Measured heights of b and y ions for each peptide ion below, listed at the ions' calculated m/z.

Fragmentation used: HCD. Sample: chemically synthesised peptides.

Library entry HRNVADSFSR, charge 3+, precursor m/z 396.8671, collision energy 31
147.587 42 b2++
175.119 290 y1+
204.609 583 b3++
205.113 64 y3++
254.143 887 b4++
262.151 263 y2+
289.662 436 b5++
294.167 55 b2+
347.175 598 b6++
390.691 141 b7++
391.196 285 y7++
408.210 232 b3+
409.219 342 y3+
496.251 843 y4+
507.279 364 b4+
526.268 248 y9++
578.316 112 b5+
611.278 999 y5+
682.315 333 y6+
693.343 97 b6+
780.375 72 b7+

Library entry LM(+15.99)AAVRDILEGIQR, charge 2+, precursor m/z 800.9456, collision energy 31
175.119 805 y1+
261.127 204 b2+
303.178 113 y2+
332.164 154 b3+
473.283 999 y4+
602.326 101 y5+
670.886 105 y12++
715.410 195 y6+
773.397 283 b7+
828.494 476 y7+
943.521 290 y8+
1128.608 258 b10+
1298.714 125 b12+
1426.772 117 b13+

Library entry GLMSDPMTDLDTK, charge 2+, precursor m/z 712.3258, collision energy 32
147.113 789 y1+
171.113 919 b2+
248.160 607 y2+
302.153 492 b3+
363.187 306 y3+
389.185 164 b4+
460.723 126 y8++
476.271 321 y4+
504.212 155 b5+
518.237 119 y9++
591.298 161 y5+
692.346 613 y6+
823.387 103 y7+
920.439 999 y8+
1035.466 308 y9+
1122.498 546 y10+
1253.539 134 y11+